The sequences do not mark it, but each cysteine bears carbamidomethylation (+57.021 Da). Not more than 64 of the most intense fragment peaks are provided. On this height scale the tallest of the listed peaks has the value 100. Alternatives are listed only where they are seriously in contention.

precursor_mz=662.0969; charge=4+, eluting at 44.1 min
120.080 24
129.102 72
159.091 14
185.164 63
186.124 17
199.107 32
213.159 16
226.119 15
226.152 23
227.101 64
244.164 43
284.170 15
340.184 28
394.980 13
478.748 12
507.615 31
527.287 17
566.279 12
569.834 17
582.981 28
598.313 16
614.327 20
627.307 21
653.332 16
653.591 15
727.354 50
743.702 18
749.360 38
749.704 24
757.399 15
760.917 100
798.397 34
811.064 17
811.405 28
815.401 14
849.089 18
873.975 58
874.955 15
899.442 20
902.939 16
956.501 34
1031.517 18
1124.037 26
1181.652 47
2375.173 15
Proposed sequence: KETPAAEATPEPEIPKPEEIPFPK (confidence 90%)
Modified residues: none; Chemical formula: C121H189N27O39; Theoretical neutral mass: 2644.3636 Da; Precursor error: -1.9 ppm; Bond coverage: 9 of 23; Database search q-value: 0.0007; Source protein: STI1 domain-containing protein (hip-1, G5EE04); Position in protein: 60-83; Stretches of unproven order: K1-A5, P10-E11, P12-I14, P15-K16, P17-F22, P23-K24
Identified fragments:
y13++	760.917
y1-H2O+	129.102
PE internal	227.101
y15++	873.975
b7+	727.354
y10+	1181.652
y2+	244.164
y8+	956.501
b8+	798.397
TP internal	199.107
y13+++	507.615
PEI internal	340.184
y15+++	582.981
Imm-F	120.080
y2-H2O+	226.152
b9+	899.442
b5+	527.287
b6+	598.313
PEPEI internal	566.279

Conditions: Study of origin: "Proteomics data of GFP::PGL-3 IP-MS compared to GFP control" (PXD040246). Sample source (organism): Caenorhabditis elegans. enzyme=trypsin. Spectra were recorded on Orbitrap Exploris 480 using HCD fragmentation.